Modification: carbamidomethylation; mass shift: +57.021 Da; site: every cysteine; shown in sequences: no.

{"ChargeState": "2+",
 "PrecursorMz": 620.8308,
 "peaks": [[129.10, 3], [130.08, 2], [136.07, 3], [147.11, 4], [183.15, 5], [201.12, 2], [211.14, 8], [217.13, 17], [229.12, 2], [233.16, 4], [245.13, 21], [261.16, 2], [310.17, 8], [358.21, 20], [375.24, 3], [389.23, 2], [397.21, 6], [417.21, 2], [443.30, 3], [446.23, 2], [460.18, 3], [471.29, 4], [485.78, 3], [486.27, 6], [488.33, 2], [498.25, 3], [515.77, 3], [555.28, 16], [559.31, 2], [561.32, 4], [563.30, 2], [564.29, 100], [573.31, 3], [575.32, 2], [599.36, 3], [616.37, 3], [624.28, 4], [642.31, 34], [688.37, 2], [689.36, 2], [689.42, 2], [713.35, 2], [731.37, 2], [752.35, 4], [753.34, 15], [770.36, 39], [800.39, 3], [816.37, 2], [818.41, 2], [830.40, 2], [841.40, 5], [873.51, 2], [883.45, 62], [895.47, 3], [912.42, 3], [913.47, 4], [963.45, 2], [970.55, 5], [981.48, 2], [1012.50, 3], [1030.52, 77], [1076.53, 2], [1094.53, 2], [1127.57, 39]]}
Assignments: y1-H2O = 129.10 | immonium Y = 136.07 | y1 = 147.11 | a2 = 183.15 | b2 = 211.14 | internal PF-CO = 217.13 | internal FL-CO = 233.16 | internal PF = 245.13 | internal FL = 261.16 | y2 = 310.17 | b3 = 358.21 | y3 = 397.21 | a4 = 443.30 | b4 = 471.29 | y4 = 498.25 | y9^2+ = 515.77 | y5 = 555.28 | y10^2+ = 564.29 | b5 = 599.36 | y6 = 642.31 | y7-H2O = 752.35 | y7-NH3 = 753.34 | y7 = 770.36 | y8 = 883.45 | b9-H2O = 913.47 | y9-H2O = 1012.50 | y9 = 1030.52 | b10-H2O = 1076.53 | y10 = 1127.57
Proposed sequence: IPFLQSGTSYK (0.99)
Formula: C58H89N13O17
Error: -2.3 ppm
Bond coverage: 10 of 10
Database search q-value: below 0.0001
Precursor neutral mass: 1239.647 Da

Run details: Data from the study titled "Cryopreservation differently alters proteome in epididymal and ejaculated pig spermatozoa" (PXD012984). In terms of species, the sample is from Sus scrofa domesticus. The sample: material: spermatozoa. The enzyme used for digestion was trypsin. The instrument was TripleTOF 5600.